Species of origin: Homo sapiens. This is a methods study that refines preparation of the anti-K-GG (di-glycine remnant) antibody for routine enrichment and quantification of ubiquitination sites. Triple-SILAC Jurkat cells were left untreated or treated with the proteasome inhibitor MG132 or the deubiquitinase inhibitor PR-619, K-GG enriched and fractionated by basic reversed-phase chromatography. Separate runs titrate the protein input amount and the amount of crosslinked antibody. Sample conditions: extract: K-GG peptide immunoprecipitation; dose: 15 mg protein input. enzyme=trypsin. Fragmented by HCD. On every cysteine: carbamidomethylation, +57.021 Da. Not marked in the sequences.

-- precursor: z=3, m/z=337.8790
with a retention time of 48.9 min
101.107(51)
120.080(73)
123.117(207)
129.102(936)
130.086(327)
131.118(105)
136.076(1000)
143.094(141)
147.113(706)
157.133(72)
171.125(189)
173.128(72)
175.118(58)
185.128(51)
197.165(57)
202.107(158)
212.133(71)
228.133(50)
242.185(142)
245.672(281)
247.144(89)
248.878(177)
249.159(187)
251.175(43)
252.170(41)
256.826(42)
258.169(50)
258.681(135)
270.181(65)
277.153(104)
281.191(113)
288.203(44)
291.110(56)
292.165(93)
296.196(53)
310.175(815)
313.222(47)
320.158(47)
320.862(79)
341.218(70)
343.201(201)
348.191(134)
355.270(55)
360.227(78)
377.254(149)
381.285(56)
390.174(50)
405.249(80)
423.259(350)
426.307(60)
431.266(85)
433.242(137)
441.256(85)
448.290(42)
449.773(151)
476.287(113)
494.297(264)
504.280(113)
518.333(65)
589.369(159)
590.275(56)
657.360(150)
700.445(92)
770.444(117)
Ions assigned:
ion	m/z
y1	147.113
y2	310.175
y3	423.259
y3++	212.133
y4	494.297
y5	657.360
y6	770.444
y7++	449.773
b2	242.185
b3	355.270
b4	518.333
b5	589.369
y1-H2O	129.102
y1-NH3	130.086
y2-H2O	292.165
y3-H2O	405.249
y4-H2O	476.287
y7-NH3++	441.256
internal AL-CO	157.133
internal AL	185.128
internal LY-CO	249.159
internal LY	277.153
internal LYA	348.191
immonium K	101.107
immonium Y	136.076
Ranking:
  LKLYALYK | 99%
Modifications: none; Theoretical neutral mass: 1010.6165 Da; Matched intensity: 63%; Backbone bonds with an ion: 7 of 7; Protein match: Enoyl-CoA delta isomerase 2 (ECI2, O75521); Taxon: Homo sapiens; Residues the ladder does not order: none